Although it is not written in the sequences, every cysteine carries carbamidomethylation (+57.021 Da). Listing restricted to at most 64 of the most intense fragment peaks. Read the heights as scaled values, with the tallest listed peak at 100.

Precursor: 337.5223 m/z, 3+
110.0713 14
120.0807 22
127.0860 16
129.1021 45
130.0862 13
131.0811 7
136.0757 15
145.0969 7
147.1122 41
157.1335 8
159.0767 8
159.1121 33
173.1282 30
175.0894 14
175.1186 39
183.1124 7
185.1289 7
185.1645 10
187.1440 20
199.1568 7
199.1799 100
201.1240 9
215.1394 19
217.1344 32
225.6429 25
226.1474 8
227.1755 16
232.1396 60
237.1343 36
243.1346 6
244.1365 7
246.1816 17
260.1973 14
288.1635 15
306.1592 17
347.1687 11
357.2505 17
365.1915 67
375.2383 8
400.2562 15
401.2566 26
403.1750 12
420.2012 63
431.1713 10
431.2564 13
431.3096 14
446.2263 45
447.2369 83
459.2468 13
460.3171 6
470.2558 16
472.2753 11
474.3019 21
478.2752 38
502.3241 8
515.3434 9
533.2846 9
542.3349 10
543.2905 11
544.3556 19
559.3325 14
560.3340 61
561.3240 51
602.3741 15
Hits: {"VHQILNMR": "99%"}
Elemental formula: C43H75N15O11S
Theoretical neutral mass: 1009.5491 Da
Precursor error: -4.0 ppm
Explained intensity: 21%
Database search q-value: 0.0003
Protein: Beta-catenin-like protein 1 (Ctnnbl1, G3GXY1)
Protein's organism: Cricetulus griseus
Ion assignments: 365.1915 (b3); 420.2012 (y3); 175.1186 (y1); 478.2752 (b4); 237.1343 (b2); 306.1592 (y2); 110.0713 (imm. H); 403.1750 (y3-NH3); 533.2846 (y4)

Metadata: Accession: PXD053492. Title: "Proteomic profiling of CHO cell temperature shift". Sample origin: Cricetulus griseus. Conditions of this sample: strain: CHO-K1 (monoclonal antibody producing); material: cells; medium: SFM-II; treatment: temperature shift to 31 °C. The sample was digested using trypsin. Instrument and fragmentation method: Orbitrap Eclipse, HCD.